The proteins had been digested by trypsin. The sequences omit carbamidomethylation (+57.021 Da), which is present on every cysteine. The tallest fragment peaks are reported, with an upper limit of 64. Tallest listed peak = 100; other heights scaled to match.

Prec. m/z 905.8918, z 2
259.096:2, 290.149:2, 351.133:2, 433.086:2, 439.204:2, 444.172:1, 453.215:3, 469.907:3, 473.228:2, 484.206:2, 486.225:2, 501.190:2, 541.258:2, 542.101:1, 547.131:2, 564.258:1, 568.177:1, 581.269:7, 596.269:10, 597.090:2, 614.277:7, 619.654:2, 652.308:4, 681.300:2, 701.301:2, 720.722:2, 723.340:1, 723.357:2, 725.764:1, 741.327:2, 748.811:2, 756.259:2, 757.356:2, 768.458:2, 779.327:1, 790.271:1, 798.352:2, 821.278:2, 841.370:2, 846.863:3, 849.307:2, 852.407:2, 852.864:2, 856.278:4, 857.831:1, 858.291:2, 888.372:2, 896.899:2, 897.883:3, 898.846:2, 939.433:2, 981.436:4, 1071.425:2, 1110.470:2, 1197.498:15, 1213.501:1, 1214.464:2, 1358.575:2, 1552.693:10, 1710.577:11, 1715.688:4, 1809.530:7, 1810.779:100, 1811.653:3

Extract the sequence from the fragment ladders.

The precursor, m/z 905.8918 with charge state 2+, has neutral mass 1809.769 Da.

The y ions, taken from the C-terminus, build up from water plus a proton (19.018):
y2 290.149: +271.131 = a gap that could be D + R
y3 453.215: +163.066 = Y
y4 581.269: +128.054 = Q
y5 652.308: +71.039 = A
y6 723.340: +71.032 = A
y8 981.436: +258.096 = tentatively E + E
y9 1110.470: +129.034 = E
y10 1197.498: +87.028 = S
y ion 1552.693: +355.195 = unidentified residues
From the last y ion up to MH+: 258.08 = tentatively E + E

Start at 1.007 (a proton) and follow the b series from the N-terminus:
b2 259.096: +258.089 = tentatively E + E
b ion 444.172: +185.076 = a gap that could be A + N, or G + Q
b ion 501.190: +57.018 = G
b ion 614.277: +113.087 = L/I
b ion 701.301: +87.024 = S
b ion 1358.575: +657.274 = unidentified residues
Gap from the last b ion to MH+ - H2O: 434.19 = unidentified residues

Together the steps give [258.089 Da][185.076 Da]GLSE[258.096 Da]AAQY[271.131 Da], with each open stretch written as its mass. L stands for leucine or isoleucine, which have the same mass.

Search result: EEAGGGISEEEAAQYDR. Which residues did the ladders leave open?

- EE: calculated 258.085, observed 258.089
- AGG: calculated 185.080, observed 185.076
- EE: calculated 258.085, observed 258.096
- DR: calculated 271.128, observed 271.131
Total: 1809.765 Da calculated, 1809.769 Da from the precursor.

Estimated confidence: 0.99
Fragment matches: 259.096 -> b2 | 290.149 -> y2 | 444.172 -> b5 | 453.215 -> y3 | 501.190 -> b6 | 581.269 -> y4 | 596.269 -> b7-H2O | 614.277 -> b7 | 652.308 -> y5 | 701.301 -> b8 | 723.340 -> y6 | 741.327 -> y14²⁺ | 841.370 -> y16²⁺ | 896.899 -> precursor-H2O²⁺ | 981.436 -> y8 | 1110.470 -> y9 | 1197.498 -> y10 | 1358.575 -> b14 | 1552.693 -> y15 | 1810.779 -> precursor